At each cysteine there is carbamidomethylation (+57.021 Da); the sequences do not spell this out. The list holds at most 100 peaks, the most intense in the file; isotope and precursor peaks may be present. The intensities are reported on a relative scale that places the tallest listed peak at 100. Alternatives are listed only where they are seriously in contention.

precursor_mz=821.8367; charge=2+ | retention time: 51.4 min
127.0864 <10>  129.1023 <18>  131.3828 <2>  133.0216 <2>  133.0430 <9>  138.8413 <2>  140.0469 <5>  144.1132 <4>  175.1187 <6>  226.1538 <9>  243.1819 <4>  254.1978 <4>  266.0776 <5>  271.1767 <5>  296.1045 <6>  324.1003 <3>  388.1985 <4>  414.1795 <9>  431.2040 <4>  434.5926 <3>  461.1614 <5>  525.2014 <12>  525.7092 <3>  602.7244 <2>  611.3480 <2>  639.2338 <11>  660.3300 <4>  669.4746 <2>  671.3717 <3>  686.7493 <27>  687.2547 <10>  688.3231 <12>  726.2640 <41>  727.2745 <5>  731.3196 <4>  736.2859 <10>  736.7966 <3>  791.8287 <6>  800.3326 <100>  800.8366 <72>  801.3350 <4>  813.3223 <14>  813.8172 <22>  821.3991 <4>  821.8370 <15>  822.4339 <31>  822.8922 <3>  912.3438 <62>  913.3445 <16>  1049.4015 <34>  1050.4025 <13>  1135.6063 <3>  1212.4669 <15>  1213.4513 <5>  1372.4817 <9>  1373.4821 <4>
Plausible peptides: {"(carb)-KVCYHWSGSCCR": 0.45, "K(carb)VCYHWSGSCCR": 0.40, "something else": 0.15}
The fragments leave the site open.
Observed mass: 1641.659 Da
Identified fragments for the first candidate:
133.04  immonium C(cam)
144.11  a1
175.12  y1
243.18  a2
271.18  b2
296.10  internal CY-CO
324.10  internal CY
414.18  b3-NH3
431.20  b3
461.16  internal CYH
525.20  y8^2+
639.23  y5
686.75  y10^2+
687.25  y10^2+ M+1
726.26  y6
731.32  b5
736.29  y11^2+
813.32  precursor-NH3^2+
813.82  precursor-NH3^2+ M+1
821.84  precursor^2+
912.34  y7
913.34  y7 M+1
1049.40  y8
1050.40  y8 M+1
1212.47  y9
1372.48  y10
1373.48  y10 M+1

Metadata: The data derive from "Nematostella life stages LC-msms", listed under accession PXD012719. Sampled organism(s): Nematostella vectensis. Proteins were subjected to digestion with trypsin. Fragment spectra were generated by HCD and measured on Q Exactive.